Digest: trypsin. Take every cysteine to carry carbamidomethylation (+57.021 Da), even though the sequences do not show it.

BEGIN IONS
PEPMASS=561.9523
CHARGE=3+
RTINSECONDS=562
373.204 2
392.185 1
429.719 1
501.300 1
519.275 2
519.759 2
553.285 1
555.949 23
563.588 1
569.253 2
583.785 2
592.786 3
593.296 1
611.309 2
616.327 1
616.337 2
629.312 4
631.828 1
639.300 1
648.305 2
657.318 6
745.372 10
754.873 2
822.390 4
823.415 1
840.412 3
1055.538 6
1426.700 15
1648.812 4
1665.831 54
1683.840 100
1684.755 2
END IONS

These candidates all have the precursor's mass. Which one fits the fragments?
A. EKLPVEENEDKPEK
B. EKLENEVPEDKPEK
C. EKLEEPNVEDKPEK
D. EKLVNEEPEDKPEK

C
The b and y ion matches total 6 for A, 7 for B, 10 for C and 6 for D.

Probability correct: 99%
Peak assignments: precursor 1683.840, precursor-H2O+++ 555.949, y12 1426.700, y6 745.372, y9 1055.538, y11++ 657.318, b5 629.312, b7-H2O 822.390, b7 840.412, y10++ 592.786, y10-H2O++ 583.785, y11-H2O++ 648.305, b5-H2O 611.309, y3 373.204, y9-NH3++ 519.759, y9-H2O++ 519.275, y5 616.327, y4 501.300